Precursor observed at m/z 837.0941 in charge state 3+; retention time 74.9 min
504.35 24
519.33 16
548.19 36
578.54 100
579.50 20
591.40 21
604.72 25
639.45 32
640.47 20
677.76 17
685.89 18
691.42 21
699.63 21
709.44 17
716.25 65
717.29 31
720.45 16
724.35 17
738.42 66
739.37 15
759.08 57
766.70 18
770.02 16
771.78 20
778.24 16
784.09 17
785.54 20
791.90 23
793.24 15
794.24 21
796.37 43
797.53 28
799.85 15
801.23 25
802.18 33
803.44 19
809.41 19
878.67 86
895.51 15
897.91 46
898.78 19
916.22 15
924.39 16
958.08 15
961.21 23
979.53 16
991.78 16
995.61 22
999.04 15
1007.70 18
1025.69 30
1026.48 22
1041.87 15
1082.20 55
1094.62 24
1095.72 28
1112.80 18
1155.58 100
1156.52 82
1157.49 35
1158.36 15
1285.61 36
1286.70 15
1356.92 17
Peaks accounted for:
y4 519.33
y6 +NY 796.37
y7 +V 895.51
y9 +PY 1155.58
y9(2+) 578.54
y11(2+) +IE 699.63
y15(2+) 897.91
b7 716.25
b10 +PVL 1025.69
b11 +S 1112.80
b11-H2O 1094.62
b7 M+1 717.29
y6 M+1 797.53
y9 M+1 1156.52
Matches:
1. TVFPDGVPVLSIEPYVNYGWEK, 90%
Mods: none; Calculated monoisotopic mass: 2508.2577 Da; Mass error: +1.1 ppm; Intensity explained: 34%; From protein: Transketolase (TCDM_07253, V5BF33); Position in protein: 597-618; Organism: Trypanosoma cruzi; Stretches of unproven order: T1-V7, P8-L10, I12-E13, P14-Y15, N17-Y18, G19-K22

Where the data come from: Material from Trypanosoma cruzi Dm28c was analysed. Affinity-purified proteins were run into 4–12% NuPAGE gel, silver-stained, excised and digested in-gel with trypsin; peptides were analysed by nano LC-MS/MS on C18 with an Orbitrap (data-dependent CID). Conditions of this sample: strain: Dm28c; genotype: wild type. Cleavage enzyme: trypsin. Note that the instrument was LTQ Orbitrap XL ETD. The fragment scans are low resolution (about ±0.5 m/z).